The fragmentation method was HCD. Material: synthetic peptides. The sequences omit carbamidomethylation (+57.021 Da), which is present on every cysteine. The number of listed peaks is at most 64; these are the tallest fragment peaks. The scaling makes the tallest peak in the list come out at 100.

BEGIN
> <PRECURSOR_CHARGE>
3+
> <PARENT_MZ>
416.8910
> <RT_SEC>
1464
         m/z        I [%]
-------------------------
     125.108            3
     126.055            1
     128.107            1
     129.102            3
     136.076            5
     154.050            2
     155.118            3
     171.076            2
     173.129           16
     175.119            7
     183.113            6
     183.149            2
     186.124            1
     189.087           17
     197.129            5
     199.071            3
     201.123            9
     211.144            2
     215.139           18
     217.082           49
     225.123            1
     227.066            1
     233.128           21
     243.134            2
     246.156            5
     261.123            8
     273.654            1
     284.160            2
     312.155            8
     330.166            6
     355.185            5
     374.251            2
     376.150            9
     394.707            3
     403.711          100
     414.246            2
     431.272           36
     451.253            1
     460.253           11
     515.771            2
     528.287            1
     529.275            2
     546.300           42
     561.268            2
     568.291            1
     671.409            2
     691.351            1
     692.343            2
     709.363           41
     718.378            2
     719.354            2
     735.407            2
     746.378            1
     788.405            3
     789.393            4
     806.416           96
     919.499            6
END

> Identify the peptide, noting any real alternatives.
LSELPYDGKAR (near certain, 99%)

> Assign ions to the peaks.
136.076 = Y immonium | 173.129 = a2 | 175.119 = y1 | 183.113 = b2-H2O | 183.149 = int. LP-CO | 186.124 = int. GK | 189.087 = int. SE-CO | 199.071 = int. SE-H2O | 201.123 = b2 | 211.144 = int. LP | 215.139 = int. EL-CO | 217.082 = int. SE | 225.123 = int. EL-H2O | 233.128 = int. PY-CO | 243.134 = int. EL | 246.156 = y2 | 261.123 = int. PY | 273.654 = y5^2 | 312.155 = b3-H2O | 330.166 = b3 | 355.185 = y6^2 | 374.251 = y3 | 376.150 = int. PYD | 394.707 = y7-H2O^2 | 403.711 = y7^2 | 414.246 = y4-NH3 | 431.272 = y4 | 451.253 = y8-H2O^2 | 460.253 = y8^2 | 515.771 = y9-H2O^2 | 528.287 = y5-H2O | 529.275 = y5-NH3 | 546.300 = y5 | 561.268 = int. PYDGK | 568.291 = y10^2 | 691.351 = y6-H2O | 692.343 = y6-NH3 | 709.363 = y6 | 788.405 = y7-H2O | 789.393 = y7-NH3 | 806.416 = y7 | 919.499 = y8

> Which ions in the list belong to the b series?
b2 and b3.